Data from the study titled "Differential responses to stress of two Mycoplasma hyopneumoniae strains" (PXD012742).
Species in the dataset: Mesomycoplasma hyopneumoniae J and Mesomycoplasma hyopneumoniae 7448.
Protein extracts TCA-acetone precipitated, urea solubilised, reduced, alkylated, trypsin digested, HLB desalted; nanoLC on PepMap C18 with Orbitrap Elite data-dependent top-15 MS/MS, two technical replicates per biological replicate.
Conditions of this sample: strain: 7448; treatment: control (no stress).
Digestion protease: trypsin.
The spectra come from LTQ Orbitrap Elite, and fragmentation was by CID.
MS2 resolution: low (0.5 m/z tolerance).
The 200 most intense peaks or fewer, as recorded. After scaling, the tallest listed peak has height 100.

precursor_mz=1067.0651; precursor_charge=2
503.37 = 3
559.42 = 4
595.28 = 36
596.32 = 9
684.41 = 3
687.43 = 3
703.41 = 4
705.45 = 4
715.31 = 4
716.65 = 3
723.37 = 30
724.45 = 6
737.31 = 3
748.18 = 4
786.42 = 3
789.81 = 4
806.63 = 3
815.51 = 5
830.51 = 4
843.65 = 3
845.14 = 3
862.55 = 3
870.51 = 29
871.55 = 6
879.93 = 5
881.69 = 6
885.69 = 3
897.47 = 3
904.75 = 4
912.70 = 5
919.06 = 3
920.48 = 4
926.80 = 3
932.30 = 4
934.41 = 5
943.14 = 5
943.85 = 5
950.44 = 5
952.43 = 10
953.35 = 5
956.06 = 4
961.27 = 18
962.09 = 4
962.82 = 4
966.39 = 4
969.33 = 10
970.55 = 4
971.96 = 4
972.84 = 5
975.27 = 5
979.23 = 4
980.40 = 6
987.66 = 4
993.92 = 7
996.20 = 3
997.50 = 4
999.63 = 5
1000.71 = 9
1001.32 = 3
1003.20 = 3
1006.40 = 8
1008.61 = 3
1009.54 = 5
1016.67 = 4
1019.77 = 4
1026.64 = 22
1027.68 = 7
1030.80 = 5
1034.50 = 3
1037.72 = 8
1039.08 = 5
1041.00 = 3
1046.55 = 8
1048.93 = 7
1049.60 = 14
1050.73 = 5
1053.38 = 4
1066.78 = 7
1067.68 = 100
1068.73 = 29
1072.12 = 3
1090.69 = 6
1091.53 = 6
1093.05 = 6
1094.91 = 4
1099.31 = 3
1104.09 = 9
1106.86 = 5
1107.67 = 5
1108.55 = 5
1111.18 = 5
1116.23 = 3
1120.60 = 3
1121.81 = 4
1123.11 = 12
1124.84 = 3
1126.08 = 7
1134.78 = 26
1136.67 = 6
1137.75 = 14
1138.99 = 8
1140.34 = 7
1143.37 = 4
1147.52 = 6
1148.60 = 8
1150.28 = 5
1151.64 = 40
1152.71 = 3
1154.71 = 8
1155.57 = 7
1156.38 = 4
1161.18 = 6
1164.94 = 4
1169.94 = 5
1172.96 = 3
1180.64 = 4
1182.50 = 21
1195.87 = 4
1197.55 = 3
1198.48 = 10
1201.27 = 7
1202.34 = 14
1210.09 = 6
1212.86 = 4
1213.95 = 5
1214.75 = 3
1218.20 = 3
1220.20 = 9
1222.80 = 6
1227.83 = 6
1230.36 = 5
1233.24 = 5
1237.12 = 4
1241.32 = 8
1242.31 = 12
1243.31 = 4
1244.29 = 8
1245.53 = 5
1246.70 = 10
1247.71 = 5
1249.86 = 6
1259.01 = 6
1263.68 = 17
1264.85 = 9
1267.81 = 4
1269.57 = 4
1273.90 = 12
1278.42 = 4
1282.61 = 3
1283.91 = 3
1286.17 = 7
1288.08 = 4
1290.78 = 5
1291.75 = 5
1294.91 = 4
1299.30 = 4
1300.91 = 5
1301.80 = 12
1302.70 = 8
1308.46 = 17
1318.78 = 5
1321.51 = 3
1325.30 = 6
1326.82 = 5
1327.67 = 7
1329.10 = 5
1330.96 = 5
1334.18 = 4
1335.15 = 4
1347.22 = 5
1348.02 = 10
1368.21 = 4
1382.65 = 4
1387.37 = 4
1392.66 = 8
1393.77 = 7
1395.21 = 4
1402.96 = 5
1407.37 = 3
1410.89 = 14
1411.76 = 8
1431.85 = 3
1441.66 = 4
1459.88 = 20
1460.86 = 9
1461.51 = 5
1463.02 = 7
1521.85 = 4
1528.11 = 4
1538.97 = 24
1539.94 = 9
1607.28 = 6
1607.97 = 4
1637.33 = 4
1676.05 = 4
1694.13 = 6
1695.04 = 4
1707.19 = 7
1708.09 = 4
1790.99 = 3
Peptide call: LVINSFGTFQGVFKPASSSF (99%)
Modified residues: none
Formula: C101H149N23O28
Calculated mass: 2132.0942 Da
Intensity explained: 22%
Bonds covered: 8 of 19
Organism: Mesomycoplasma hyopneumoniae
Precursor neutral mass: 2132.116 Da
Peptide ends: one end was not made by the enzyme
Annotation:
595.28	y6
596.32	y6+i
723.37	y7
724.45	y7+i
815.51	b8-NH3
870.51	y8
871.55	y8+i
961.27	y18(2+)
1026.64	y10
1027.68	y10+i
1090.69	b10-NH3
1154.71	y11
1263.68	b12
1264.85	b12+i
1301.80	y12
1302.70	y12+i
1410.89	b13
1411.76	b13+i
1459.88	y14
1460.86	y14+i
1538.97	b14
1539.94	b14+i